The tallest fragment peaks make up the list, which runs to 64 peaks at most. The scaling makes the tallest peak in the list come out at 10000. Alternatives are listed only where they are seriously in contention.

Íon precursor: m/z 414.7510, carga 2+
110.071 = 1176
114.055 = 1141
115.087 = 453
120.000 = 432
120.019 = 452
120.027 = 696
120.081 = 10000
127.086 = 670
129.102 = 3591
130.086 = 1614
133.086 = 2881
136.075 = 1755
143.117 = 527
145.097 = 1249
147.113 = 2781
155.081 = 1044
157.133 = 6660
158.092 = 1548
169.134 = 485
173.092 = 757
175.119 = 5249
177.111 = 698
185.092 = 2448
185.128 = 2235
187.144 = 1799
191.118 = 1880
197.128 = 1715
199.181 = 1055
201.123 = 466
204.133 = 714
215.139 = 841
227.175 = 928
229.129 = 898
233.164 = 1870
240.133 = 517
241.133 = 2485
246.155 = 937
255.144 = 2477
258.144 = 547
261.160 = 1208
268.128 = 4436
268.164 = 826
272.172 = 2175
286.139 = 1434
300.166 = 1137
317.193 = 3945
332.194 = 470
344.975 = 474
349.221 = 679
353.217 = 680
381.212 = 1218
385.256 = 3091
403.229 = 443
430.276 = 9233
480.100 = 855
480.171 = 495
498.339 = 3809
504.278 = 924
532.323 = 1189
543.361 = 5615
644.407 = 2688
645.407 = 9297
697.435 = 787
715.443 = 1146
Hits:
1. [+42.0106]-AATLLAAR (prob. 0.99)
Error: +1.1 ppm; Explained intensity: 35%; Bonds covered: 7 of 7; Protein match: Proteasome subunit beta type-6 (PSMB6, P28072); Position in protein: 2-9; Precursor neutral mass: 827.487 Da; Order not shown by the fragments: none
Annotated peaks: 114.06 b1, 158.09 y1-NH3, 175.12 y1, 185.09 b2, 229.13 y2-NH3, 246.16 y2, 258.14 a3, 268.13 b3-H2O, 286.14 b3, 300.17 y3-NH3, 317.19 y3, 349.22 y7-H2O++, 381.21 b4-H2O, 430.28 y4, 543.36 y5, 644.41 y6, 697.44 y7-H2O, 715.44 y7

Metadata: The sample was prepared from Homo sapiens. Experimental condition: extract: RIME chromatin immunoprecipitation. Protease used: trypsin. MS/MS on Q Exactive, fragmentation by HCD.